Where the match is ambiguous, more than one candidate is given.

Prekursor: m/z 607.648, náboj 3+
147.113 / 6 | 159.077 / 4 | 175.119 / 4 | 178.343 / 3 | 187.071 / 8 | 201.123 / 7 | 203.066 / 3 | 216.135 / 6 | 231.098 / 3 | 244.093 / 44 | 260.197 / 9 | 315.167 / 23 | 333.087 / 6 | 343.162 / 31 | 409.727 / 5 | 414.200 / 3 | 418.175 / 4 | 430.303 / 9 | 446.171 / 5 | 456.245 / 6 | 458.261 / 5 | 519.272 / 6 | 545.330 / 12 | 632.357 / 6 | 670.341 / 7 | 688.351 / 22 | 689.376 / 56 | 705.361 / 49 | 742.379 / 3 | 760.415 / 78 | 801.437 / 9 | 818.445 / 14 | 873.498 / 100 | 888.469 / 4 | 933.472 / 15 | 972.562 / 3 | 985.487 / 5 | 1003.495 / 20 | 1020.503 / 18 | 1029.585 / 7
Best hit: SKIETELSDIC(+57.02)DGILK
Confidence: firm, 99%
Mods: carbamidomethylation on C11
Monoisotopic mass: 1819.9237 Da
Observed mass: 1819.922 Da
Peak labels:
m/z 147.113: y1
m/z 216.135: b2
m/z 260.197: y2
m/z 333.087: internal C(+57.02)DG
m/z 409.727: y7++
m/z 430.303: y4
m/z 446.171: internal IC(+57.02)DG
m/z 458.261: b4
m/z 545.330: y5
m/z 670.341: b6-H2O
m/z 688.351: b6
m/z 705.361: y6
m/z 801.437: b7
m/z 818.445: y7
m/z 888.469: b8
m/z 933.472: y8
m/z 985.487: b9-H2O
m/z 1003.495: b9
m/z 1020.503: y9

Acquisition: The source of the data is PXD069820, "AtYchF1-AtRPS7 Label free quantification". The material is from Arabidopsis thaliana. Sample details: material: whole seedlings; time: 11 days old. Proteins were digested with trypsin. Note that the data were acquired on Orbitrap Fusion Lumos with HCD fragmentation.